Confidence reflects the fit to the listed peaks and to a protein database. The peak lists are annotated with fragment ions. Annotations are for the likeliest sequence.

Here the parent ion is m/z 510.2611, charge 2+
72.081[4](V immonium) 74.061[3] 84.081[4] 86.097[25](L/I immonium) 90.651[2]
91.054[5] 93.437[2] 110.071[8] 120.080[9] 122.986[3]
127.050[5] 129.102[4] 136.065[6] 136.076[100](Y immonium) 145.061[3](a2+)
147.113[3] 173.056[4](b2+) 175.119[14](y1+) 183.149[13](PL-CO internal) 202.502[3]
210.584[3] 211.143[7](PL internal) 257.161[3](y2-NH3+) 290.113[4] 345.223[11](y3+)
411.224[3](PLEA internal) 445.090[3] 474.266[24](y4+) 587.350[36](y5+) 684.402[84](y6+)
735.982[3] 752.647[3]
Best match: GDYPLEAVR
Estimated probability: 99%
Other candidates: none
Elemental formula: C45H70N12O15 | Backbone bonds with an ion: 6 of 8 | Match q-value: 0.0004

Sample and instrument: The sample comes from Rattus norvegicus. Recorded for this sample: material: bone marrow mesenchymal stem cells (lysate); pull-down: anti-IPO7 antibody; extract: immunoprecipitate. Enzyme used for proteolysis: trypsin. These spectra were measured on Q Exactive. Fragment m/z values are singly charged equivalents where a charge could be assigned, and as recorded otherwise.